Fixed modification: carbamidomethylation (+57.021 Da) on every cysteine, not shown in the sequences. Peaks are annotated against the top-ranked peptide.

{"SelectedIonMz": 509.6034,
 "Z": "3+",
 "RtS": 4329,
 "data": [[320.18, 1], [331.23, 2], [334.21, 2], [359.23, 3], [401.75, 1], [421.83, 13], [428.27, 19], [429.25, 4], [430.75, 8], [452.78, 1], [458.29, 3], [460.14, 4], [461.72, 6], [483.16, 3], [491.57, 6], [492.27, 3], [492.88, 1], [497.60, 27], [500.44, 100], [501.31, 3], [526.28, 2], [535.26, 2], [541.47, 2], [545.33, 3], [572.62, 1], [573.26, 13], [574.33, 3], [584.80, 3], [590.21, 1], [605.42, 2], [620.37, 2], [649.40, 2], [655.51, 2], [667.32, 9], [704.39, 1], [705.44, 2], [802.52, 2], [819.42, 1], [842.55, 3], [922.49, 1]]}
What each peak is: 359.23: y3 | 458.29: y4 | 605.42: y5 | 430.75: y8++ | 667.32: b6 | 461.72: b9++ | 535.26: b10++ | 584.80: b11++ | 842.55: y8-H2O | 421.83: y8-H2O++ | 649.40: b6-H2O
Best hit: EHGTIEPGTFVALR (confidence 90%)
Formula: C68H107N19O21
Calculated mass: 1525.7889 Da
Mass error: -0.3 ppm
Protein match: Uncharacterized protein (NWMN_0347, A0A0H3K6W6)
Residues the ladder does not order: E1-E6, P7-T9, A12-R14

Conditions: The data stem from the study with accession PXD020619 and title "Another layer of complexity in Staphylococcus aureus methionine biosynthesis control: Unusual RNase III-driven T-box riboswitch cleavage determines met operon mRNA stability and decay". Source organism: Staphylococcus aureus subsp. aureus str. Newman. Sample details: strain: Newman; material: cells; medium: chemically defined medium without methionine; treatment: methionine addition after methionine deprivation; dose: 10 mM methionine; time: 240 min after methionine addition; method: Orbitrap Elite, label-free. Protease used: trypsin. Peptides were fragmented with CID. The fragment scans are low resolution (about ±0.5 m/z).